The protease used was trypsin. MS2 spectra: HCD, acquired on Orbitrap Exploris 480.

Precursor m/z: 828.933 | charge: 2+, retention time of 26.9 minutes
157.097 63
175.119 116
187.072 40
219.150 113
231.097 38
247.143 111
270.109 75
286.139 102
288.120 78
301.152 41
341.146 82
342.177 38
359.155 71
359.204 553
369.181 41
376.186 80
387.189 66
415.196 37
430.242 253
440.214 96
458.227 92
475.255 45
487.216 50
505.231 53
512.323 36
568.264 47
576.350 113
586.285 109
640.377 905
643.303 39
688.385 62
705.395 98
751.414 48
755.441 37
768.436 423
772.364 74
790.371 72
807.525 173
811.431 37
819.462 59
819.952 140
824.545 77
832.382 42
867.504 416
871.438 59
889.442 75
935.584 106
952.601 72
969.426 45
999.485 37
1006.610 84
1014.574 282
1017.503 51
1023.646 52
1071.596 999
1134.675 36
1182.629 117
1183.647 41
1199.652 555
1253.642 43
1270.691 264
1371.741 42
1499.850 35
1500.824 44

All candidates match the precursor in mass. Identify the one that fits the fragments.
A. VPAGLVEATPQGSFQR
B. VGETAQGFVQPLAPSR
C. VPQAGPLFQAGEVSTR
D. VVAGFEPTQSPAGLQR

B, that is, VGETAQGFVQPLAPSR. Series b and y, matched ions: 1 for A, 20 for B, 1 for C and 1 for D.

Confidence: 90%
Fragment ions: {"y10": 1071.596, "y6": 640.377, "y11": 1199.652, "y3": 359.204, "y7": 768.436, "y8": 867.504, "y9": 1014.574, "y12": 1270.691, "y4": 430.242, "y11-NH3": 1182.629, "y1": 175.119, "b6": 586.285, "b3": 286.139, "b5-H2O": 440.214, "b5": 458.227, "internal-GET": 288.120, "b9": 889.442, "internal-GET-H2O": 270.109, "b8-H2O": 772.364, "b8": 790.371, "internal-GETA": 359.155, "b4": 387.189, "b2": 157.097, "b9-H2O": 871.438, "b10": 1017.503, "y7-NH3": 751.414, "y13": 1371.741, "internal-TAQ": 301.152, "b4-H2O": 369.181, "internal-GE": 187.072, "b7": 643.303, "y3-NH3": 342.177, "internal-ET": 231.097, "b10-H2O": 999.485}
Another precursor seems to contribute: FVEEQAGAPILLGRR (2+), giving b2 247.143, b3 376.186, b4 505.231, y7 824.545, b8 832.382, y9 952.601, y10 1023.646